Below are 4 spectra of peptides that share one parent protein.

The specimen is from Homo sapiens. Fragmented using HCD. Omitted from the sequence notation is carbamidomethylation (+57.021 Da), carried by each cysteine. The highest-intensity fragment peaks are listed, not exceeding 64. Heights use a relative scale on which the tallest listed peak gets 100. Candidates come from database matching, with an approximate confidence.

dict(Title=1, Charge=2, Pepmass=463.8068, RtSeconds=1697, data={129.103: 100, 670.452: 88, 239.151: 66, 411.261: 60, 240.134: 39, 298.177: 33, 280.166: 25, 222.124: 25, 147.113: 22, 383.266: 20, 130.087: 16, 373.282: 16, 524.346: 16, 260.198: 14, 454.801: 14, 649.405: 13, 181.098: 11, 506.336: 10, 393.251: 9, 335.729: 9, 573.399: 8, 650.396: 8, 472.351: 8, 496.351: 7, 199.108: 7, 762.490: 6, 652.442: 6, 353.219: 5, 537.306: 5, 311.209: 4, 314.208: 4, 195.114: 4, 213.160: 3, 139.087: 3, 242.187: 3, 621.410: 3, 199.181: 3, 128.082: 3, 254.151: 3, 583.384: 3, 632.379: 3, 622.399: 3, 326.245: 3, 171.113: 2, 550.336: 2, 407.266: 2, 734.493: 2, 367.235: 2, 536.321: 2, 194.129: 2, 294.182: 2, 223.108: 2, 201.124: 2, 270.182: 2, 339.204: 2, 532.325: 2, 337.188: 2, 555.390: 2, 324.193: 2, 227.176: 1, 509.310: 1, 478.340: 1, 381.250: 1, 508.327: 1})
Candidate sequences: {"QKPTVLIK": "99%"}
Marked peaks:
mz,ion
129.103,y(1)-H2O+
130.087,y(1)-NH3+
147.113,y(1)+
171.113,internal PT-CO
181.098,internal PT-H2O
199.108,internal PT
199.181,internal LI-CO
201.124,internal TV
213.160,internal VL
227.176,internal LI
239.151,b(2)-H2O+
240.134,b(2)-NH3+
242.187,y(2)-H2O+
260.198,y(2)+
280.166,internal PTV-H2O
298.177,internal PTV
314.208,internal TVL
326.245,internal VLI
335.729,y(6)++
337.188,b(3)-NH3+
373.282,y(3)+
411.261,internal PTVL
454.801,precursor-H2O++
472.351,y(4)+
524.346,internal PTVLI
536.321,b(5)-H2O+
537.306,b(5)-NH3+
555.390,y(5)-H2O+
573.399,y(5)+
649.405,b(6)-H2O+
652.442,y(6)-H2O+
670.452,y(6)+
762.490,b(7)-H2O+

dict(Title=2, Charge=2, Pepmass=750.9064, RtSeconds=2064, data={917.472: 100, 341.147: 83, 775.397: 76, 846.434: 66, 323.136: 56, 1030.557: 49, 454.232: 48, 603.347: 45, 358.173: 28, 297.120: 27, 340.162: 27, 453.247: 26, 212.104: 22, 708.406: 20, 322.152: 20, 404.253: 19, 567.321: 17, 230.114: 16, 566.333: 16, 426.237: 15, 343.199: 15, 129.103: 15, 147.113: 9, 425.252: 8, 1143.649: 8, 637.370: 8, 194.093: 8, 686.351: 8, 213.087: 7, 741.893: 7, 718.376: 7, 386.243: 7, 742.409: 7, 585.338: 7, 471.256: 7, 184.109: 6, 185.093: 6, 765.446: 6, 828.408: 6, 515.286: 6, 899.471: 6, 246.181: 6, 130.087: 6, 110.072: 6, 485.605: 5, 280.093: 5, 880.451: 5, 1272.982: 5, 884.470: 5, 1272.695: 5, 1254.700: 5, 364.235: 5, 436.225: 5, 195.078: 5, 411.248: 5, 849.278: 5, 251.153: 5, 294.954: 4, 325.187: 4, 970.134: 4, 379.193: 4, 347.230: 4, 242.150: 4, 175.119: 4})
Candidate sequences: {"QTQLLAAGDAQGTVK": "99%"}
Marked peaks:
mz,ion
129.103,y(1)-H2O+
130.087,y(1)-NH3+
147.113,y(1)+
212.104,b(2)-H2O+
213.087,b(2)-NH3+
230.114,b(2)+
242.150,internal QL
246.181,y(2)+
325.187,internal TQL-H2O
340.162,b(3)-H2O+
341.147,b(3)-NH3+
343.199,internal TQL
347.230,y(3)+
358.173,b(3)+
379.193,y(8)-H2O++
386.243,y(4)-H2O+
404.253,y(4)+
453.247,b(4)-H2O+
454.232,b(4)-NH3+
471.256,b(4)+
515.286,y(5)-NH3+
566.333,b(5)-H2O+
567.321,b(5)-NH3+
585.338,y(6)-H2O+
603.347,y(6)+
637.370,b(6)-H2O+
708.406,b(7)-H2O+
718.376,y(7)+
775.397,y(8)+
846.434,y(9)+
880.451,b(9)-H2O+
917.472,y(10)+
1030.557,y(11)+
1143.649,y(12)+

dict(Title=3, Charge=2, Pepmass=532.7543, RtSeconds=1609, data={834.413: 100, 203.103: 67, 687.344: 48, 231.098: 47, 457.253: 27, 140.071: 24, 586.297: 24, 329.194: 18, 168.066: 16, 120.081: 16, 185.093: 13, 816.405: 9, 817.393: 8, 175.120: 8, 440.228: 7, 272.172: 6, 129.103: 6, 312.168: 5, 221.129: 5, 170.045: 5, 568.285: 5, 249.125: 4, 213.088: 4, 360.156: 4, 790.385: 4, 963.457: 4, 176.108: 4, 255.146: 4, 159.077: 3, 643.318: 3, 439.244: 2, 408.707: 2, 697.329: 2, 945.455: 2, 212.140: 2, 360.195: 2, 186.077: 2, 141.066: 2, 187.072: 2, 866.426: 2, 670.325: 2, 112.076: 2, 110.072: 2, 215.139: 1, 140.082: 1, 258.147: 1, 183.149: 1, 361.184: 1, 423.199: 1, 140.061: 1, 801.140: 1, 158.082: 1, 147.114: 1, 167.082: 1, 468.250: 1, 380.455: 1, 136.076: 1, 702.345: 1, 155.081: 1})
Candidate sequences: {"TEFTEQGPR": "99%"}
Marked peaks:
mz,ion
120.081,F immonium
155.081,internal GP
175.120,y(1)+
203.103,a(2)+
213.088,b(2)-H2O+
221.129,internal FT-CO
231.098,b(2)+
249.125,internal FT
255.146,y(2)-NH3+
272.172,y(2)+
312.168,y(3)-NH3+
329.194,y(3)+
360.156,b(3)-H2O+
408.707,y(7)-H2O++
439.244,y(4)-H2O+
440.228,y(4)-NH3+
457.253,y(4)+
568.285,y(5)-H2O+
586.297,y(5)+
687.344,y(6)+
816.405,y(7)-H2O+
817.393,y(7)-NH3+
834.413,y(7)+
963.457,y(8)+

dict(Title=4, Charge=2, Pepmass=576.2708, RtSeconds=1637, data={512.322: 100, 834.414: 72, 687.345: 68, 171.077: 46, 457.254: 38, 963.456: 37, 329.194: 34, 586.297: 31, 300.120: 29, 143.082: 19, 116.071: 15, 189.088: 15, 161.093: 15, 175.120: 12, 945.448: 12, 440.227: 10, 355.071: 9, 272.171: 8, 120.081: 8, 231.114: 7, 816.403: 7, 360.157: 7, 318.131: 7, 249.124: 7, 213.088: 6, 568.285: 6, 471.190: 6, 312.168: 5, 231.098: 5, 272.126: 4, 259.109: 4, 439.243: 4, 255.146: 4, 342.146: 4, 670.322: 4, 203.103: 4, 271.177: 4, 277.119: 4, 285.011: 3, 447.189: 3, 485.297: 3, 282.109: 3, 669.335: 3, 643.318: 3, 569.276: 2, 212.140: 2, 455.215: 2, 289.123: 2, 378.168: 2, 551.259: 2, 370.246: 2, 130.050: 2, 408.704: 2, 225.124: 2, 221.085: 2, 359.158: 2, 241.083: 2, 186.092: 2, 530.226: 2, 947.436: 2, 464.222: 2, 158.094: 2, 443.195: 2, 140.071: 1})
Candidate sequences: {"STEFTEQGPR": "99%"}
Marked peaks:
mz,ion
120.081,F immonium
158.094,y(1)-NH3+
161.093,a(2)+
171.077,b(2)-H2O+
175.120,y(1)+
189.088,b(2)+
203.103,internal TE-CO
213.088,internal TE-H2O
231.098,internal TE
231.114,internal FT-H2O
249.124,internal FT
255.146,y(2)-NH3+
259.109,internal EF-H2O
272.171,y(2)+
277.119,internal EF
300.120,b(3)-H2O+
312.168,y(3)-NH3+
318.131,b(3)+
329.194,y(3)+
359.158,internal TEQ
360.157,internal TEF-H2O
378.168,internal TEF
408.704,y(7)-H2O++
439.243,y(4)-H2O+
440.227,y(4)-NH3+
447.189,b(4)-H2O+
457.254,y(4)+
568.285,y(5)-H2O+
586.297,y(5)+
669.335,y(6)-H2O+
670.322,y(6)-NH3+
687.345,y(6)+
816.403,y(7)-H2O+
834.414,y(7)+
945.448,y(8)-H2O+
963.456,y(8)+

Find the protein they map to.
Cytoplasmic dynein 2 intermediate chain 2 (DYNC2I2, Q96EX3).

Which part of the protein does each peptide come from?
QKPTVLIK (470-477), QTQLLAAGDAQGTVK (494-508), STEFTEQGPR (513-522), TEFTEQGPR (514-522).

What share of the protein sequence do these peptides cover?
33 of 536 residues; coverage 6%.